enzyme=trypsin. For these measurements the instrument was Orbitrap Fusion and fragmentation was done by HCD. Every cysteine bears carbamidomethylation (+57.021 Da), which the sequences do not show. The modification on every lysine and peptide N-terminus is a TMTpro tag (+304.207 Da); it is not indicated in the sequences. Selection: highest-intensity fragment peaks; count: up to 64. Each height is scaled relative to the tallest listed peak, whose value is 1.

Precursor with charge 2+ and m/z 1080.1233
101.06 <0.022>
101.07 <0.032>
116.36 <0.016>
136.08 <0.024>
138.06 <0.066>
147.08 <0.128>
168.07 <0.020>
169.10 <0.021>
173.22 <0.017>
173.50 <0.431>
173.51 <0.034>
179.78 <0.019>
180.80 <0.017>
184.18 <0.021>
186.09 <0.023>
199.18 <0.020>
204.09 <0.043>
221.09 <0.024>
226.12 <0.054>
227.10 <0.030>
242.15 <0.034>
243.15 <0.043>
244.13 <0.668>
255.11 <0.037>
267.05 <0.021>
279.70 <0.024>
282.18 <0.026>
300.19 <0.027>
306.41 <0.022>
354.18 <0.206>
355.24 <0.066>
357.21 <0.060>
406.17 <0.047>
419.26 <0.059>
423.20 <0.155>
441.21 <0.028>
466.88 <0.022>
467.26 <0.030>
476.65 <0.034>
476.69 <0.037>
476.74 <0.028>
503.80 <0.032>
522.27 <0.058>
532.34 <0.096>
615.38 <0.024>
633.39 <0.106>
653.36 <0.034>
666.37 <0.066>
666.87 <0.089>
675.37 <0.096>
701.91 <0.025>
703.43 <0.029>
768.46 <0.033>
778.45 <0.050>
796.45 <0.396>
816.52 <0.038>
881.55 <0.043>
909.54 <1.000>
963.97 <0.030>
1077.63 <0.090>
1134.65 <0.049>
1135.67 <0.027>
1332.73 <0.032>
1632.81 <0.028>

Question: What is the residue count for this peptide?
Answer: Residue count: 17.

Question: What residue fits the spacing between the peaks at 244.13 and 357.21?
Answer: A difference of 113.08 is observed; it matches leucine or isoleucine (L/I), residue mass 113.08.

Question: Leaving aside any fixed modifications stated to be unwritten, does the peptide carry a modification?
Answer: No reportable modification.

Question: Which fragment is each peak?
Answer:
ion	m/z
y1	147.08
y2	244.13
y3	357.21
b1	419.26
b2	532.34
b3	633.39
b4	796.45
b5	909.54
b7	1077.63
b8	1134.65
y2-H2O	226.12
y2-NH3	227.10
y4-H2O	467.26
b3-H2O	615.38
b4-H2O	778.45
a4	768.46
a5	881.55
internal PA	169.10
internal GQ	186.09
internal LQ	242.15
internal LPA	282.18
internal SVL	300.19
internal PAGQ	354.18
internal LLQ	355.24
internal PAGQS	441.21
imm Q	101.07
imm Y	136.08

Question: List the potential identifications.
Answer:
1. NITYLPAGQSVLLQLPQ (0.99)

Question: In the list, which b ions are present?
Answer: b1, b2, b3, b4, b5, b7 and b8.

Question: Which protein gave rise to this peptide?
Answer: Prohibitin 1 (Phb1, P67778), residues 256 to 272.